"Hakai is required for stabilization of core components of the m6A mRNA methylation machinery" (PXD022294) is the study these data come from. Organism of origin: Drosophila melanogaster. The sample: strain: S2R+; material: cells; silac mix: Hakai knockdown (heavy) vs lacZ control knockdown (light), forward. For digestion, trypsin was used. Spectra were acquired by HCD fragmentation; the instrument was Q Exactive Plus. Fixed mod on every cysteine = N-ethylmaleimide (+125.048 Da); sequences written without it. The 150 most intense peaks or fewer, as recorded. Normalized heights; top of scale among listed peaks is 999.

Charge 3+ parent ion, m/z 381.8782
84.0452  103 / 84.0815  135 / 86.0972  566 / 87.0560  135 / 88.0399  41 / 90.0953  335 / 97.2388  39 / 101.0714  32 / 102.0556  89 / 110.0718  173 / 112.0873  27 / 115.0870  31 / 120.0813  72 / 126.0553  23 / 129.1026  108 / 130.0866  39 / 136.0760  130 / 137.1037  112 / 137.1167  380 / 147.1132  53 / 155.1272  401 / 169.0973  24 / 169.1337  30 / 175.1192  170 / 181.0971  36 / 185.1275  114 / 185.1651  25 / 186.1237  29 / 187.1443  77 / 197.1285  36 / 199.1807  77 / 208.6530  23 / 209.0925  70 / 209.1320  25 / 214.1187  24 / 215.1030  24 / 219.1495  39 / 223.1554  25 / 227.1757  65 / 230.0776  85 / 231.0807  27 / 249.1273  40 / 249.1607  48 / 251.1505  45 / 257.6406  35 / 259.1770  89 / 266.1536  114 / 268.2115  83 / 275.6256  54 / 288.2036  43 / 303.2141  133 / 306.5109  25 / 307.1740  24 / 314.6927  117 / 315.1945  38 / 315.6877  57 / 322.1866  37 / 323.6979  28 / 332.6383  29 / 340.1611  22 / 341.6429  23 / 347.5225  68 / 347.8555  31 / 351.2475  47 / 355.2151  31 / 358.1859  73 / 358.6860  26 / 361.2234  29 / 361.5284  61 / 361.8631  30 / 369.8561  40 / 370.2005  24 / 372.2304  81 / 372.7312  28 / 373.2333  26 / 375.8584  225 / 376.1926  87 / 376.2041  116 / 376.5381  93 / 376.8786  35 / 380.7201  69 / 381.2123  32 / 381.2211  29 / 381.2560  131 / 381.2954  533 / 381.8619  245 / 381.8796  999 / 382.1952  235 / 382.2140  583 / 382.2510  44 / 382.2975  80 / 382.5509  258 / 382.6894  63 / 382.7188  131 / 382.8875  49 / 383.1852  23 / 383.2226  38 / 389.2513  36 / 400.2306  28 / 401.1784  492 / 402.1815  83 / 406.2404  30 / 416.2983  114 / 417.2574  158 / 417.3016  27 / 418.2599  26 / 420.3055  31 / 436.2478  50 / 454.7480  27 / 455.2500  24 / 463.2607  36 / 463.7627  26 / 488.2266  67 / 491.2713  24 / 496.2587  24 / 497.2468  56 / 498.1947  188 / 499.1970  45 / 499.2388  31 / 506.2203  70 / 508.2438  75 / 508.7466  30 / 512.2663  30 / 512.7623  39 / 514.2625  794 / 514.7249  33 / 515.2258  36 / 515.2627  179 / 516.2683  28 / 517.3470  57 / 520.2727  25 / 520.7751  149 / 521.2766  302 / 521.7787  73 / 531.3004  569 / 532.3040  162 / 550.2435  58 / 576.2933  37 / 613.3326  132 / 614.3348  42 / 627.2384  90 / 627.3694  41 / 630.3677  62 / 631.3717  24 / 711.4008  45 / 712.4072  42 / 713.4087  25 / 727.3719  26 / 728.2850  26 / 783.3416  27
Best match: [Acetyl]-RSDLVNNKR
Probability: 60%
Precursor neutral mass: 1142.613 Da
Interpreted peaks: 84.0815 imm(K-NH3), 86.0972 imm(L/I), 87.0560 imm(N), 88.0399 imm(D), 112.0873 imm(R-NH3), 175.1192 y1, 209.1320 y3^2+, 257.6406 y4-NH3^2+, 266.1536 y4^2+, 303.2141 y2, 315.6877 y5^2+, 372.2304 y6^2+, 372.7312 y6^2+ M+1, 373.2333 y6^2+ M+2, 376.2041 precursor-NH3^3+, 376.5381 precursor-NH3^3+ M+1, 381.8796 precursor^3+, 382.2140 precursor^3+ M+1, 382.5509 precursor^3+ M+2, 382.8875 precursor^3+ M+3, 400.2306 y3-NH3, 401.1784 b3, 402.1815 b3 M+1, 417.2574 y3, 418.2599 y3 M+1, 514.2625 b4, 515.2627 b4 M+1, 516.2683 b4 M+2, 531.3004 y4, 532.3040 y4 M+1, 613.3326 b5, 614.3348 b5 M+1, 630.3677 y5, 631.3717 y5 M+1, 727.3719 b6